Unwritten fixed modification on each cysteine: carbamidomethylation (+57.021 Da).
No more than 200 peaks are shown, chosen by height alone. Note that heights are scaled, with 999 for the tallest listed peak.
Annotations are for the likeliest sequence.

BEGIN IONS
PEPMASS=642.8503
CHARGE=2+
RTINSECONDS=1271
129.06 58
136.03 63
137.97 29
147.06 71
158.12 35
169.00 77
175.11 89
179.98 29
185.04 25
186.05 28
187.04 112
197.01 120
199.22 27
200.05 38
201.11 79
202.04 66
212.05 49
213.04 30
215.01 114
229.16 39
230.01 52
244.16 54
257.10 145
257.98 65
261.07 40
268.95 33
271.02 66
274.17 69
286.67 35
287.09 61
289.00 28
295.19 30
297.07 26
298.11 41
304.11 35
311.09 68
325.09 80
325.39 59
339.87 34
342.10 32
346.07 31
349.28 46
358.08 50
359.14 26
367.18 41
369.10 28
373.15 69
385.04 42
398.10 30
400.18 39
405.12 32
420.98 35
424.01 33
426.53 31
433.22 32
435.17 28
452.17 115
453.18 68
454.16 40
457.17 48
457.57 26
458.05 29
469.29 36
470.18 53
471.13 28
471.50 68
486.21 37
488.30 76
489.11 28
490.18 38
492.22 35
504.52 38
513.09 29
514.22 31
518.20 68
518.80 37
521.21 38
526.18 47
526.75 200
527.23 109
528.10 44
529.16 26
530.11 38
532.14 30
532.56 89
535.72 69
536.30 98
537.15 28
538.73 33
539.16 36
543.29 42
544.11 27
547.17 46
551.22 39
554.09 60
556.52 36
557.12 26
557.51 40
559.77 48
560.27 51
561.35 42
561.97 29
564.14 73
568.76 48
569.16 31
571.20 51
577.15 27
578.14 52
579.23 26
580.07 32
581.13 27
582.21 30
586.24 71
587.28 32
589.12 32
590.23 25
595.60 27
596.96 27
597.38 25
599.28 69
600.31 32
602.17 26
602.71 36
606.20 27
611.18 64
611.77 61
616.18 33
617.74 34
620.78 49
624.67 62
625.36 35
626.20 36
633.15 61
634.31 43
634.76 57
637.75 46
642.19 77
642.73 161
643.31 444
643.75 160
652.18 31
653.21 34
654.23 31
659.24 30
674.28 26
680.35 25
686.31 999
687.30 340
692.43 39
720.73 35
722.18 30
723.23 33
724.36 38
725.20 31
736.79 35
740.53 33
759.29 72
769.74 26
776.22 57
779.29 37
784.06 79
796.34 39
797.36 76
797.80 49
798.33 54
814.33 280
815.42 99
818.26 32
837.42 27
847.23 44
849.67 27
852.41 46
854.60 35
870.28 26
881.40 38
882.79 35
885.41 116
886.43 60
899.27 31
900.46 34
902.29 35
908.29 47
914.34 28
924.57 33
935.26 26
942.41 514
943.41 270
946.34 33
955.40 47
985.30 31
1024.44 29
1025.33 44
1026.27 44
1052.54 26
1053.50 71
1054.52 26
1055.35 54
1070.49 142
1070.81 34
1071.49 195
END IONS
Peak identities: 175.11 [y1], 187.04 [a2], 197.01 [b2-H2O], 215.01 [b2], 257.10 [y2-NH3], 274.17 [y2], 325.09 [b3-H2O], 373.15 [y3], 400.18 [b4], 488.30 [y4], 489.11 [y4+i], 526.75 [y10-H2O^2], 599.28 [b6], 600.31 [b6+i], 686.31 [y6], 687.30 [y6+i], 814.33 [y7], 815.42 [y7+i], 885.41 [y8], 886.43 [y8+i], 942.41 [y9], 943.41 [y9+i], 1070.49 [y10]
Rank 1: LTQGAQPTDVVR
Certainty: very strong, 99%
Monoisotopic mass: 1283.6834 Da
Error: +2.1 ppm
Backbone bonds with an ion: 9 of 11
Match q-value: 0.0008
Precursor neutral mass: 1283.686 Da
Stretches of unproven order: L1-T2, P7-T8

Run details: Experimental condition: organism: marine plankton community; material: filtered near-surface seawater particles. Enzymatic digestion was performed using trypsin. The spectra were recorded on Orbitrap Fusion. MS2 resolution: low (0.5 m/z tolerance).